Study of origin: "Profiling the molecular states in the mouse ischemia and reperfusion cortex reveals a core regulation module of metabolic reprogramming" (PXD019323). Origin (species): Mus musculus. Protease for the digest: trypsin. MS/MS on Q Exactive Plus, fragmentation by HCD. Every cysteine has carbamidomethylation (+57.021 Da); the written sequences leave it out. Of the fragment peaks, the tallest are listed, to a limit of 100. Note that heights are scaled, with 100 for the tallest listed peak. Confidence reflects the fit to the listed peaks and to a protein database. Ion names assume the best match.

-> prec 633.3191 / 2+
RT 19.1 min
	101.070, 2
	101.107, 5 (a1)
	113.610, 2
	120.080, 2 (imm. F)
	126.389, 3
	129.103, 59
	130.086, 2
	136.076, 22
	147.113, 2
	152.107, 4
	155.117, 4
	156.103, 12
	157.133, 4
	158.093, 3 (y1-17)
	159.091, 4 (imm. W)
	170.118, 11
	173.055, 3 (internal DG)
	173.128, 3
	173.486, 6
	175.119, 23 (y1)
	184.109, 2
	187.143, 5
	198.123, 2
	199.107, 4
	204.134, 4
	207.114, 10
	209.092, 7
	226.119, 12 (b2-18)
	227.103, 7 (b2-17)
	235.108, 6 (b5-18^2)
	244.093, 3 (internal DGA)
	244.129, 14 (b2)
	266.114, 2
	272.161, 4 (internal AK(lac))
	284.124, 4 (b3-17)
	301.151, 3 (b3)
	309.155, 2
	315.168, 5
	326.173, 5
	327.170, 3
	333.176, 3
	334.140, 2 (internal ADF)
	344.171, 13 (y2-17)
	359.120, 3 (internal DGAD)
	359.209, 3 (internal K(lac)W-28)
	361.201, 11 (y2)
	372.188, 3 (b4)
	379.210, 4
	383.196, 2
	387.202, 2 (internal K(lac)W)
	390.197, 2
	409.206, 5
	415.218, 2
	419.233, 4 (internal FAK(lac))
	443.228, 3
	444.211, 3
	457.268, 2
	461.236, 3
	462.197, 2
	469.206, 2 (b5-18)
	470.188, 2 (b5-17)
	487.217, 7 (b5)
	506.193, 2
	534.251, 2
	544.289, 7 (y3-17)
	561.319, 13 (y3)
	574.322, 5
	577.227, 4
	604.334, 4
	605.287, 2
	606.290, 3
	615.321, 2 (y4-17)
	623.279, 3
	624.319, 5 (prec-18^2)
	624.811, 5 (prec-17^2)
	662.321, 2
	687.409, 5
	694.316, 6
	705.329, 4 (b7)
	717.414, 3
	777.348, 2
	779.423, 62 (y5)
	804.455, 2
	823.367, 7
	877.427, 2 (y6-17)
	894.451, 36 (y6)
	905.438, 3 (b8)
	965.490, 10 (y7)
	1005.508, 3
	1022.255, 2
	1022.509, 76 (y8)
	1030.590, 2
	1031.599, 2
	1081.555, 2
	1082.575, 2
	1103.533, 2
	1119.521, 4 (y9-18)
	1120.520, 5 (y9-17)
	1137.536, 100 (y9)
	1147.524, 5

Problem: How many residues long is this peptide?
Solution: A total of 10 residues.

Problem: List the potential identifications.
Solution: KDGADFAK(lac)WR, 0.90

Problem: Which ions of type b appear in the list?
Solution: b2, b3, b4, b5, b7 and b8.

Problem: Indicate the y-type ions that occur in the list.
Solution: y1, y2, y3, y5, y6, y7, y8 and y9.

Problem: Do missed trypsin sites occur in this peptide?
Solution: No cut occurred after K1, so the count is 1.